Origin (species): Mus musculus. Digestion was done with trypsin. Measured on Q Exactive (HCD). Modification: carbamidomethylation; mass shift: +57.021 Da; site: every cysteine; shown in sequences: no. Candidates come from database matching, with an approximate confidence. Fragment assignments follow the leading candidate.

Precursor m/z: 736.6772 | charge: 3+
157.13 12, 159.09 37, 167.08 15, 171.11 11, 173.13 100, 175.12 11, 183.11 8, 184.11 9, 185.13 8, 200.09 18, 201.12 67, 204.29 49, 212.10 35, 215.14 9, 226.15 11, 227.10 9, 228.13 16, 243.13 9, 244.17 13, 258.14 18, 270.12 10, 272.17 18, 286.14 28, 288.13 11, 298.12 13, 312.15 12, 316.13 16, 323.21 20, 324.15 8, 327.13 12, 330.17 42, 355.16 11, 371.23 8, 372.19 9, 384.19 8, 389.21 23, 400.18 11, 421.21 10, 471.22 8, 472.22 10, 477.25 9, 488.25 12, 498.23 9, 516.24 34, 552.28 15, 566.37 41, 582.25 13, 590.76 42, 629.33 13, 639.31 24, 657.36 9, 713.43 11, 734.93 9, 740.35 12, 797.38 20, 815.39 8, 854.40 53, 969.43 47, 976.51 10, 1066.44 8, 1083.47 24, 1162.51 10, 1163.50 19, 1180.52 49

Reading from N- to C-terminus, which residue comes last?
K = lysine.

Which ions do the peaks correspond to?
mz,ion
389.21,y3
552.28,y4
639.31,y5
740.35,y6
797.38,y7
854.40,y8
969.43,y9
1083.47,y10
1180.52,y11
590.76,y11++
201.12,b2
330.17,b3
516.24,b4
629.33,b5
258.14,y2-NH3
372.19,y3-NH3
1066.44,y10-NH3
1162.51,y11-H2O
1163.50,y11-NH3
582.25,y11-NH3++
183.11,b2-H2O
312.15,b3-H2O
498.23,b4-H2O
173.13,a2
488.25,a4
171.11,internal IG
184.11,internal NP-CO
212.10,internal NP
215.14,internal LE-CO
228.13,internal IN
243.13,internal LE
286.14,internal IGD
288.13,internal EW-CO
298.12,internal EW-H2O
316.13,internal EW
327.13,internal PNN[Deamidated]
400.18,internal GDIN
472.22,internal WIGD
159.09,imm(W)

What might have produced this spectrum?
SLEWIGDINPNN[Deamidated]GGTSYNQK
Estimated confidence: 98%

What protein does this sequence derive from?
Ig heavy chain V region AC38 205.12 (P06330), residues 44 to 63; the same sequence is also encoded elsewhere (other genes: 6).

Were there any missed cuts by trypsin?
Zero missed sites.